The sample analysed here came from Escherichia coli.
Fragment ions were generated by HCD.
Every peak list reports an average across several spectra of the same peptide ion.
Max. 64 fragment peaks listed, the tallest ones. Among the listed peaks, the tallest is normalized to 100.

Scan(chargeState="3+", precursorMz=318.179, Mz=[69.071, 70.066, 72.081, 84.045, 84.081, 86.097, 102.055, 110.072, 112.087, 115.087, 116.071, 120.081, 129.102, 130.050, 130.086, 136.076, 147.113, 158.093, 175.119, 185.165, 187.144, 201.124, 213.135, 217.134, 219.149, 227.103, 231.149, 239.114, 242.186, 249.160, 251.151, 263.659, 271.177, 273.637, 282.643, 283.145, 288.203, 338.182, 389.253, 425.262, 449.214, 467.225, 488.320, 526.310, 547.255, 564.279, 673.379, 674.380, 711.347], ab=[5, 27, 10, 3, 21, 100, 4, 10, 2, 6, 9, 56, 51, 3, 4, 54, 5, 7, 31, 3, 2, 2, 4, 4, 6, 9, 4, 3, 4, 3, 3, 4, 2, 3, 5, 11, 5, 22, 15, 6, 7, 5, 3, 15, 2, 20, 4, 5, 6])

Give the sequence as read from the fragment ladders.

The neutral mass is 951.515 Da for the 3+ precursor at m/z 318.179.

The y-ion series, read from the C-terminus, with a start of 19.018 (water plus a proton):
y1 175.119: +156.101 = R
y2 288.203: +113.084 = L/I
y3 389.253: +101.050 = T
Step from the last y ion to MH+: 563.27 = a gap (residues unknown)

Stepping through the b ions from the N-terminus, beginning from a proton (1.007):
b2 239.114: +238.107 = a gap, perhaps H + T
b3 338.182: +99.068 = V
b4 467.225: +129.043 = E
b5 564.279: +97.054 = P
Going from the last b ion to the whole peptide (MH+ minus water): 370.23 = a gap (residues unknown)

So far the sequence reads [gap 238.107]VEPTLR, with masses in place of the unread parts. I and L are not distinguished.

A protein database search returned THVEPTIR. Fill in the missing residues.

The gap of 238.107 is TH, calculated 238.107.
Its calculated mass is 951.514 Da, and the precursor gives 951.515.

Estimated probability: 0.95
Peak identities:
  70.066 P immonium
  72.081 V immonium
  84.045 E-H2O immonium
  86.097 L/I immonium
  102.055 E immonium
  110.072 H immonium
  112.087 R-NH3 immonium
  158.093 y1-NH3
  175.119 y1
  227.103 EP internal
  239.114 b2
  271.177 y2-NH3
  273.637 b5-H2O^2+
  282.643 b5^2+
  288.203 y2
  338.182 b3
  389.253 y3
  449.214 b4-H2O
  467.225 b4
  564.279 b5